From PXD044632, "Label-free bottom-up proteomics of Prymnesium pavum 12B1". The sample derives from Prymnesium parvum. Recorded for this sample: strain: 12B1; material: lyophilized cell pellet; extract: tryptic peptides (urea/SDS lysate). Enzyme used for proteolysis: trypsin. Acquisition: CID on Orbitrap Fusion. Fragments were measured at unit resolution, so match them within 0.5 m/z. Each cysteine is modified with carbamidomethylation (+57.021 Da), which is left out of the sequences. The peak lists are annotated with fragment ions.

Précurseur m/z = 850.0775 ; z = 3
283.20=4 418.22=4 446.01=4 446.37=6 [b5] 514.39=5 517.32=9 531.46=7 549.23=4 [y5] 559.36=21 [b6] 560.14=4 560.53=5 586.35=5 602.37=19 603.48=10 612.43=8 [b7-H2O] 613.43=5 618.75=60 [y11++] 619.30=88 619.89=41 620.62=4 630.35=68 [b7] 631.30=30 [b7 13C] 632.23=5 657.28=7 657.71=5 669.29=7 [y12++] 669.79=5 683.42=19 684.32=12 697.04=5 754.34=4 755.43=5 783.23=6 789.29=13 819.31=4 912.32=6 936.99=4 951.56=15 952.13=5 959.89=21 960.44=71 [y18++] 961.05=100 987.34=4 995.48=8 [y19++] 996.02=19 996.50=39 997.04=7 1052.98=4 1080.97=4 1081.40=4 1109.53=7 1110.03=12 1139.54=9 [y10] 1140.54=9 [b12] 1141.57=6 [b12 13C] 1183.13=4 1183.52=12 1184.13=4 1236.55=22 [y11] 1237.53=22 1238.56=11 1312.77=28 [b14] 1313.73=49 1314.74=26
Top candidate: AIFGGLAPGKPMATPPSNYEGGEMR
Confidence: probable
Close rivals: n/a
PTMs: none
Formula: C112H174N30O34S2
Precursor mass error: -5.6 ppm
Matched intensity: 34%
Cleavages seen: 8 of 24
Protein: Mitochondrial-processing peptidase subunit alpha (AB1Y20_007074, A0AB34J273)
Position in protein: 250-274
Organism: Prymnesium parvum
Observed mass: 2547.211 Da
Residues whose order the peaks leave open: A1-G5, P8-M12, P16-E20, G21-R25